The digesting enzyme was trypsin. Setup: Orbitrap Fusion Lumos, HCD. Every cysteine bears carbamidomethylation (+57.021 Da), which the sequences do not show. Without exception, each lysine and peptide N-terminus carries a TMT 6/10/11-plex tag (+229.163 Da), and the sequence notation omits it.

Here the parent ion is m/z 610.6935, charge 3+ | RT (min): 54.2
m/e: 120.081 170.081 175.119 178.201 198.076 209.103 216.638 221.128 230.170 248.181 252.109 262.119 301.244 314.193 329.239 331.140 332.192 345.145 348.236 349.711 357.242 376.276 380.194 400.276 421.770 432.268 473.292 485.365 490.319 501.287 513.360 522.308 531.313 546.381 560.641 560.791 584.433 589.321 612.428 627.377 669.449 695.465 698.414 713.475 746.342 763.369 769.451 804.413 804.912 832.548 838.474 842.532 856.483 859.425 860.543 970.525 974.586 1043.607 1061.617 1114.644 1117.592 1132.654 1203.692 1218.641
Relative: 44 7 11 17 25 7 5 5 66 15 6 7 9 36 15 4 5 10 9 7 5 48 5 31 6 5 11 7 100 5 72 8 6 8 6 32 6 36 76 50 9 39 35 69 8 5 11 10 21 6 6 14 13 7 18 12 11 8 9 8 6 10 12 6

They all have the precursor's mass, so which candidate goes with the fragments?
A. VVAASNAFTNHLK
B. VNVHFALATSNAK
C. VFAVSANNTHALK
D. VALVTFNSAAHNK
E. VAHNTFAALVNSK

D (VALVTFNSAAHNK). Per candidate, the matched b and y ions number 2 for A, 2 for B, 2 for C, 21 for D and 5 for E.

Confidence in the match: confident
Peak assignments: 120.081 F immonium; 209.103 internal AH; 230.170 intact tag; 252.109 internal HN; 262.119 internal FN; 301.244 a1; 314.193 y3++; 329.239 b1; 349.711 y4++; 376.276 y1; 400.276 b2; 473.292 y2-NH3; 485.365 a3; 490.319 y2; 513.360 b3; 584.433 a4; 612.428 b4; 627.377 y3; 695.465 b5-H2O; 698.414 y4; 713.475 b5; 769.451 y5; 832.548 a6; 838.474 y6-H2O; 842.532 b6-H2O; 856.483 y6; 860.543 b6; 970.525 y7; 974.586 b7; 1043.607 b8-H2O; 1061.617 b8; 1114.644 b9-H2O; 1117.592 y8; 1132.654 b9; 1203.692 b10; 1218.641 y9